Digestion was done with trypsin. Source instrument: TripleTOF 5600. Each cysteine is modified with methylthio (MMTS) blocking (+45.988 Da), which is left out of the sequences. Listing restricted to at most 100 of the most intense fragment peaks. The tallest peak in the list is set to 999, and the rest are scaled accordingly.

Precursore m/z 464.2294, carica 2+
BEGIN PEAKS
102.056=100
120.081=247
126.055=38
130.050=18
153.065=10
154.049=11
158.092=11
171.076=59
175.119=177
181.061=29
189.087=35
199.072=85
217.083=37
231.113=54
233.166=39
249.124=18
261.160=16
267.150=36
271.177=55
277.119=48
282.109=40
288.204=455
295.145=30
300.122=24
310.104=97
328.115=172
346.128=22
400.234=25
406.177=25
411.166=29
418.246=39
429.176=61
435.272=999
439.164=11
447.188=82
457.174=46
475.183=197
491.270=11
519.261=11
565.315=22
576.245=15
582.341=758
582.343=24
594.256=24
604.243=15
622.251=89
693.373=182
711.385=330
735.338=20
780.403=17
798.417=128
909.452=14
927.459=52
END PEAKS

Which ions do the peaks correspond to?
y1+ +R: 175.119
y2+ +I: 288.204
y3+ +F: 435.272
y4+ +F: 582.341
y5+ +E: 711.385
y6+ +S: 798.417
b2+ +ES: 217.083
b3+ +E: 346.128
y1-NH3+: 158.092
y2-NH3+: 271.177
y3-NH3+: 418.246
y4-NH3+: 565.315
y5-H2O+: 693.373
y6-H2O+: 780.403
b2-H2O+: 199.072
b3-H2O+: 328.115
b4-H2O+: 475.183
b5-H2O+: 622.251
b6-H2O+: 735.338
a1+: 102.056
a2+: 189.087
parent+: 927.459
internal FI-CO: 233.166
internal EF-CO: 249.124
internal FI: 261.160
internal FF-CO: 267.150
internal EF: 277.119
internal FF: 295.145
imm. F: 120.081

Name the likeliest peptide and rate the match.
ESEFFIR (confidence 0.99)

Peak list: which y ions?
y1, y2, y3, y4, y5 and y6.

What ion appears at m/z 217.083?
The peak at m/z 217.083 comes from b2+, that is, the first 2 residues (ES), charge 1+.

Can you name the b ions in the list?
b2 and b3.

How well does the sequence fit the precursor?
With a calculated m/z of 464.2322, the error comes to -6.0 ppm.